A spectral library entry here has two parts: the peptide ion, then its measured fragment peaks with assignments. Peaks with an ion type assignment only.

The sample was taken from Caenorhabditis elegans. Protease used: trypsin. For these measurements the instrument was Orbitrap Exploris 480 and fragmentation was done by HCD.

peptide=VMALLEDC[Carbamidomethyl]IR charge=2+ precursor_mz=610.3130
175.118(0.339) y(1)
203.121(0.879) a(2)
227.174(0.157) internal LL
231.115(0.858) b(2)
302.152(0.547) b(3)
448.231(0.279) y(3)
563.257(0.231) y(4)
692.302(0.644) y(5)
805.381(1.000) y(6)
918.471(0.481) y(7)
Estimated confidence: confident

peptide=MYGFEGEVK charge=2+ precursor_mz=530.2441
120.080(0.270) immonium F
129.102(0.375) y(1)-H2O
136.075(0.338) immonium Y
147.112(0.306) y(1)
267.114(1.000) a(2)
432.243(0.186) y(4)
765.373(0.916) y(7)
928.436(0.323) y(8)
Estimated confidence: confident

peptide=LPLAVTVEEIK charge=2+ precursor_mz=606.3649
129.101(0.319) y(1)-H2O
147.112(0.371) y(1)
173.128(0.393) internal VT-CO
183.148(0.986) a(2)
201.122(0.194) internal VT
211.143(0.912) b(2)
260.195(0.206) y(2)
282.180(0.371) internal PLA
324.226(0.175) b(3)
395.264(0.170) b(4)
549.820(0.958) y(10)++
718.391(0.426) y(6)
817.463(0.559) y(7)
888.498(1.000) y(8)
1001.583(0.703) y(9)
1098.627(0.173) y(10)
Estimated confidence: confident

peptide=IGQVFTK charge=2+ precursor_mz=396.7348
120.080(0.213) immonium F
129.102(0.357) y(1)-H2O
130.086(0.077) y(1)-NH3
143.117(0.127) a(2)
147.112(0.210) y(1)
158.092(0.070) internal GQ-CO
171.112(0.153) b(2)
186.087(0.114) internal GQ
248.160(0.170) y(2)
285.156(0.156) internal GQV
299.170(0.080) b(3)
302.675(0.055) y(5)-H2O++
494.298(0.151) y(4)
605.330(0.054) y(5)-NH3
622.352(0.105) y(5)
661.366(0.093) y(6)-H2O
662.351(0.070) y(6)-NH3
679.373(1.000) y(6)
Estimated confidence: confident

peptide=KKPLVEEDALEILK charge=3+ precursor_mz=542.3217
129.102(0.941) b(2)++
130.086(0.471) y(1)-NH3
147.112(1.000) y(1)
260.195(0.449) y(2)
502.323(0.333) y(4)
615.402(0.500) y(5)
686.446(0.401) y(6)
801.469(0.551) y(7)
930.512(0.334) y(8)
1059.562(0.312) y(9)
Estimated confidence: confident